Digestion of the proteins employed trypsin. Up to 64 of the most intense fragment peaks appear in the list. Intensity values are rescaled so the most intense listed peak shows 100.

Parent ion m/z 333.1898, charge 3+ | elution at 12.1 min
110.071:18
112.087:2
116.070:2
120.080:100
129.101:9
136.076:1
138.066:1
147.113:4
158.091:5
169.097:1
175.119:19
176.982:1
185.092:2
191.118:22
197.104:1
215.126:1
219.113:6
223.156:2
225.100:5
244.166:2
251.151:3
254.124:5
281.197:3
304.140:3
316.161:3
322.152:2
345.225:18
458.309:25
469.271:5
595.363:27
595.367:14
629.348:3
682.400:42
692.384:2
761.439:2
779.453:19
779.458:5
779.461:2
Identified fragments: 175.12 y1 +R, 345.23 y3 +GL, 458.31 y4 +L, 595.37 y5 +H, 682.40 y6 +S, 779.45 y7 +P, 219.11 b2 +FA, 158.09 y1-NH3, 761.44 y7-H2O, 191.12 a2, 169.10 int AP, 185.09 int PS, 197.10 int SH-CO, 223.16 int HL-CO, 225.10 int SH, 251.15 int HL, 304.14 int PSH-H2O, 322.15 int PSH, 110.07 imm(H), 112.09 imm(R-NH3), 120.08 imm(F)
Assignment: FAPSHLGLR, 99%
Modifications: none; Molecular formula: C46H72N14O11; Monoisotopic mass: 996.5505 Da; Error: -2.9 ppm; Matched intensity: 80%; Backbone bonds with an ion: 6 of 8; Order not shown by the fragments: F1-A2, G7-L8